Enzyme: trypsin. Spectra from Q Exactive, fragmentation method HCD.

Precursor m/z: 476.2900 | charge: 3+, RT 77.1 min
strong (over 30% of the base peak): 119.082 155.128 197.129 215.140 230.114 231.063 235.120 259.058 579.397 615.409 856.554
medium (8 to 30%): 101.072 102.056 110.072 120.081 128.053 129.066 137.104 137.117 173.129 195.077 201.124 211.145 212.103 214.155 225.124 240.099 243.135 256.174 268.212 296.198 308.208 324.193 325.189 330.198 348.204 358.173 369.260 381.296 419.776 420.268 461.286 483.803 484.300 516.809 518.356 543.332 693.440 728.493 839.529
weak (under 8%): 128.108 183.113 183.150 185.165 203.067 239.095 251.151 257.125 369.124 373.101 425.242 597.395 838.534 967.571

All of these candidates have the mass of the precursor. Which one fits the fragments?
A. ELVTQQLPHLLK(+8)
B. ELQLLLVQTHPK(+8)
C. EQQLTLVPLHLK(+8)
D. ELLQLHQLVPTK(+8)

Answer: A (ELVTQQLPHLLK(+8)).

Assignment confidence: near certain, 99%
Fragment annotation:
ion	m/z
y5	615.409
a2	215.140
y7	856.554
y1	155.128
y8-NH3++	484.300
b2	243.135
y7-NH3	839.529
Q immonium	101.072
y6	728.493
TQQ internal	358.173
y1-H2O	137.117
y2	268.212
y3	381.296
b2-H2O	225.124
LPH internal	348.204
y5++	308.208
H immonium	110.072
y4	518.356
LPHL internal	461.286
y7-NH3++	420.268
a1	102.056
y9++	543.332
b3-H2O	324.193
b4-H2O	425.242